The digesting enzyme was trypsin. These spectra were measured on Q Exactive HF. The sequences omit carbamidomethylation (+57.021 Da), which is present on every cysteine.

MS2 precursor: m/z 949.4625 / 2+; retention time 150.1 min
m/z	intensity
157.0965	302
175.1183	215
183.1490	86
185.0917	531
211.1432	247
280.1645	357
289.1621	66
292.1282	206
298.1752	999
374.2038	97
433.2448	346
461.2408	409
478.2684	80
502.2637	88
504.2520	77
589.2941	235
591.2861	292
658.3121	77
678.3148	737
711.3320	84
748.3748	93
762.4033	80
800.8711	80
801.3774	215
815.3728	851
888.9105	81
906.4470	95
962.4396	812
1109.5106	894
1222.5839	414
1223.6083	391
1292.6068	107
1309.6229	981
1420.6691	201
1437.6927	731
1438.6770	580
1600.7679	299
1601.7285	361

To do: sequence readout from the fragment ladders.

Precursor m/z 949.4625, charge 2+, neutral mass 1896.910 Da.

With water plus a proton (19.018) as the starting point, the y ladder from the C-terminus reads:
y1 175.1183: +156.1005 = R
y2 289.1621: +114.0438 = N
y4 504.2520: +215.0899 = a gap consistent with N + T, or Q + S
y5 591.2861: +87.0341 = S
y6 678.3148: +87.0287 = S
y7 815.3728: +137.0580 = H
y8 962.4396: +147.0668 = F
y9 1109.5106: +147.0710 = F
y10 1222.5839: +113.0733 = L/I
y11 1309.6229: +87.0390 = S
y12 1437.6927: +128.0698 = Q
Delta mass, final y ion to intact peptide (MH+): 460.23 = a gap of unknown composition

b series, N-terminal residue first, counted from a proton (1.007):
b2 185.0917: +184.0844 = a gap consistent with P + S
b3 298.1752: +113.0835 = L/I
b4 461.2408: +163.0656 = Y
b5 589.2941: +128.0533 = Q

So far the sequence reads [gap 184.0844]LYQSLFFHSS[gap 215.0899]NR, with masses in place of the unread parts. Leu and Ile weigh the same, so both are written L.

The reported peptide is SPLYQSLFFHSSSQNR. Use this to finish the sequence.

The gap of 184.0844 is SP, calculated 184.085.
The gap of 215.0899 is SQ, calculated 215.091.
Calculated mass 1896.912 Da; observed 1896.910 Da.

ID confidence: 99%
Annotated peaks:
a2: 157.0965
y1: 175.1183
int. PL-CO: 183.1490
b2: 185.0917
int. PL: 211.1432
b3-H2O: 280.1645
y2: 289.1621
int. YQ: 292.1282
b3: 298.1752
int. PLY: 374.2038
a4: 433.2448
b4: 461.2408
int. PLYQ: 502.2637
y4: 504.2520
b5: 589.2941
y5: 591.2861
b6-H2O: 658.3121
y6: 678.3148
y13(2+): 800.8711
y7: 815.3728
y8: 962.4396
y9: 1109.5106
y10: 1222.5839
y11-NH3: 1292.6068
y11: 1309.6229
y12-NH3: 1420.6691
y12: 1437.6927